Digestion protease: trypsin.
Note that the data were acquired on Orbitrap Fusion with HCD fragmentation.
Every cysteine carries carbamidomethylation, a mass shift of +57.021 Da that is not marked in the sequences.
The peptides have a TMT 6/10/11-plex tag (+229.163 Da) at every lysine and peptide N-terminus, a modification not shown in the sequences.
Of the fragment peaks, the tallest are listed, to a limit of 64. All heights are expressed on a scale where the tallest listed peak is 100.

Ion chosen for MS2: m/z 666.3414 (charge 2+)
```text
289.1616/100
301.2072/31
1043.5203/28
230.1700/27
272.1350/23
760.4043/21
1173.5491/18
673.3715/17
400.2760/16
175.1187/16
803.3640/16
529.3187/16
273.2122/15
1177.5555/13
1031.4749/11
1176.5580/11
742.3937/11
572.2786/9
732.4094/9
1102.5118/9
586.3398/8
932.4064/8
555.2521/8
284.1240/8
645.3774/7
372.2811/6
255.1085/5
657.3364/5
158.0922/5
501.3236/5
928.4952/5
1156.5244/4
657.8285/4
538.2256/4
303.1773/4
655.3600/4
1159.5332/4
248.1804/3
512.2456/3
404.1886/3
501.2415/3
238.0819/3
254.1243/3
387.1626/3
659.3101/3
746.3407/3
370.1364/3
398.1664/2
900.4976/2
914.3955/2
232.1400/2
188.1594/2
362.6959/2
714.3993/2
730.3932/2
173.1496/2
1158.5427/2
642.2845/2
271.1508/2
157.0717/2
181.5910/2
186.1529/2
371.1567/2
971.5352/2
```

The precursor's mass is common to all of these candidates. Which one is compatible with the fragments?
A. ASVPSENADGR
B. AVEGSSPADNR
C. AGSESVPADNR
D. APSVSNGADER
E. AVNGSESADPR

The answer is B, AVEGSSPADNR.

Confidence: confident
Explained peaks: y1 = 175.12 | y2 = 289.16 | y3 = 404.19 | y5 = 572.28 | y6 = 659.31 | y7 = 746.34 | y8 = 803.36 | y9 = 932.41 | y10 = 1031.47 | b1 = 301.21 | b2 = 400.28 | b3 = 529.32 | b4 = 586.34 | b5 = 673.37 | b6 = 760.40 | b8 = 928.50 | b9 = 1043.52 | y1-NH3 = 158.09 | y2-H2O = 271.15 | y2-NH3 = 272.14 | y3-NH3 = 387.16 | y5-NH3 = 555.25 | y6-NH3 = 642.28 | y9-H2O = 914.40 | b5-H2O = 655.36 | b6-H2O = 742.39 | a1 = 273.21 | a2 = 372.28 | a3 = 501.32 | a5 = 645.38 | a6 = 732.41 | a8 = 900.50 | precursor-H2O(2+) = 657.34 | precursor-NH3(2+) = 657.83 | int. PAD = 284.12 | int. SPAD = 371.16 | int. PADN = 398.17 | whole tag = 230.17